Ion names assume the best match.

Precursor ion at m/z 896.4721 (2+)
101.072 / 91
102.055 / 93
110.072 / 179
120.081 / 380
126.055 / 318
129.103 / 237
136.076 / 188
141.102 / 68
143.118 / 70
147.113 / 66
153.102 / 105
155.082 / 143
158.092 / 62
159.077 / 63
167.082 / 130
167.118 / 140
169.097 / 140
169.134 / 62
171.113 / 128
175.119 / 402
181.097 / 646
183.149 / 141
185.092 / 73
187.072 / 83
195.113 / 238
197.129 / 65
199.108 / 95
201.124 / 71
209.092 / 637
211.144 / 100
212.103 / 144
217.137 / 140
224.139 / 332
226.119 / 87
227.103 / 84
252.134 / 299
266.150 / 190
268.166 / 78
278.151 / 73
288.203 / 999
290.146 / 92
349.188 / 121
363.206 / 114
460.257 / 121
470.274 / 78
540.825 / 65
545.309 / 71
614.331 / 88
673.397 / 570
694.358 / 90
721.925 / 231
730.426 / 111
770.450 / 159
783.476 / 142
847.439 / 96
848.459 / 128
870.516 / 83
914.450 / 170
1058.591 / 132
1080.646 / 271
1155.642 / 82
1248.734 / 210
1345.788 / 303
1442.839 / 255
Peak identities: {"y1": 175.119, "y2": 288.203, "y7": 783.476, "y10": 1080.646, "y10++": 540.825, "y12": 1248.734, "y13": 1345.788, "y13++": 673.397, "y14": 1442.839, "y14++": 721.925, "y15++": 770.450, "y1-NH3": 158.092, "b2-H3PO4": 155.082, "b3-H3PO4": 252.134, "b4-H3PO4": 349.188, "b7-H3PO4": 614.331, "int PPA": 266.150, "int PGL": 268.166, "int PPPA": 363.206, "int PPPPA": 460.257}
Peptide: AT[+79.9663]PPPPAPLSPGLIDLR
ID confidence: 99%
Monoisotopic mass: 1790.9332 Da
Precursor mass error: -2.0 ppm
Matched intensity: 42%
Bonds covered: 8 of 16
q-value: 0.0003
Order taken from the database: A1-T2, P6-A7, P8-S10, P11-D15

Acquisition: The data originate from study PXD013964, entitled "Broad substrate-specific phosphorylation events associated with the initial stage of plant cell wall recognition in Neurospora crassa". This one is from Neurospora crassa. Experimental condition: strain: FGSC 2489; genotype: wild type; medium: Vogel's salts, pre-grown on 2% sucrose; treatment: D-glucose; dose: 2 mM; time: 2 minute; extract: IMAC phosphopeptide enrichment. Enzyme: trypsin. Acquisition was done on Q Exactive.